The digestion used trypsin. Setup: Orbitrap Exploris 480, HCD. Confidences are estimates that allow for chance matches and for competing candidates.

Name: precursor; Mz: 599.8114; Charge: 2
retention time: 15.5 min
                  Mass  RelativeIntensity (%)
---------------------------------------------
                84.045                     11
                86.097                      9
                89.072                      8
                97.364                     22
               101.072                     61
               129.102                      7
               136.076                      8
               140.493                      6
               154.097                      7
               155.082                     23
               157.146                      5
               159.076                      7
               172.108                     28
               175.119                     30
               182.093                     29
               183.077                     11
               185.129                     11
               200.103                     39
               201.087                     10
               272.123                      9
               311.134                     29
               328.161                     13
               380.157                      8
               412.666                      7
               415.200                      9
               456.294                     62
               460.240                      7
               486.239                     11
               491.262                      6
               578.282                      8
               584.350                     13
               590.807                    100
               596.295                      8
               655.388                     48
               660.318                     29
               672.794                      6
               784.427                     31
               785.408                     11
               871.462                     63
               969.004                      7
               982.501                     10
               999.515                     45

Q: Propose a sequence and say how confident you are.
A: QAQSEAQPALR 99%

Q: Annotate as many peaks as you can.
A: 84.045 imm. E-H2O, 86.097 imm. L/I, 101.072 a1, 172.108 a2, 175.119 y1, 182.093 b2-H2O, 183.077 b2-NH3, 185.129 AL internal, 200.103 b2, 201.087 EA internal, 311.134 b3-NH3, 328.161 b3, 415.200 b4, 456.294 y4, 491.262 y9-H2O++, 584.350 y5, 590.807 precursor-H2O++, 655.388 y6, 784.427 y7, 871.462 y8, 982.501 y9-NH3, 999.515 y9

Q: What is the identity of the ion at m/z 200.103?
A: The identity of the m/z 200.103 peak is b2: the first 2 residues (QA), charge 1+.

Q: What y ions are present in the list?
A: y1, y4, y5, y6, y7, y8 and y9.

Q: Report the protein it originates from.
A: DNA translocase FtsK (Pden_2673, A1B5G6), residues 376 to 386.

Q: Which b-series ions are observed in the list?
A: b2, b3 and b4.